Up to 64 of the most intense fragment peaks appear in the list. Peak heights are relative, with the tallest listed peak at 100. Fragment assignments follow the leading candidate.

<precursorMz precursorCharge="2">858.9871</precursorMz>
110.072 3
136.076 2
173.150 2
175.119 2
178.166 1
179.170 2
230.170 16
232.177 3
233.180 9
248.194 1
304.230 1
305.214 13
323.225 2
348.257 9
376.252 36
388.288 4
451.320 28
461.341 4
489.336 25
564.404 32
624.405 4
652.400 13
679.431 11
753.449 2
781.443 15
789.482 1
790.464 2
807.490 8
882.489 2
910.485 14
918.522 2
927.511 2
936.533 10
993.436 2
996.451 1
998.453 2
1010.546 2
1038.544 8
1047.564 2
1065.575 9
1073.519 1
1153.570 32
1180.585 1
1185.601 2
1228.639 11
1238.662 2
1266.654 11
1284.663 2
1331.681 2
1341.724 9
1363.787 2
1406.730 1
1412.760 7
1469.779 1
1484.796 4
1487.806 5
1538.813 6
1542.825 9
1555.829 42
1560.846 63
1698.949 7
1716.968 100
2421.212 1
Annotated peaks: y1 (451.320), y2 (564.404), y3 (679.431), y4 (807.490), y5 (936.533), y6 (1065.575), y7 (1228.639), y8 (1341.724), b1 (376.252), b2 (489.336), b3 (652.400), b4 (781.443), b5 (910.485), b6 (1038.544), b7 (1153.570), b8 (1266.654), y4-18 (789.482), y4-17 (790.464), y5-18 (918.522), y6-18 (1047.564), a1 (348.257), a2 (461.341), a3 (624.405), a4 (753.449), a5 (882.489), a6 (1010.546), a8 (1238.662), precursor (1716.968), immonium Y (136.076), cleaved tag (305.214)
Call: [TMTpro]-ALYEEQDLK[TMTpro]
Match confidence: secure
Also possible: -
PTMs: a TMTpro tag on the N-terminus and a TMTpro tag on K9; Mass error: +0.3 ppm; Protein: Farnesyl pyrophosphate synthase (FDPS, A0A9F5ILU7); Location: 298-306; Species: Python bivittatus; Neutral mass: 1715.960 Da; Residues whose order the peaks leave open: none

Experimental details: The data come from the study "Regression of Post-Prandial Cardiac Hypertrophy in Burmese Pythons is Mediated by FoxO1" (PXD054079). The origin of the sample is Python bivittatus. Sample details: material: heart ventricle tissue; mixed: pooled feeding timepoints (TMT multiplex). Proteolysis: trypsin. Spectrometer: Q Exactive HF-X. Peaks come from MaxQuant's processed lists, in which most multiply charged fragments are given as 1+.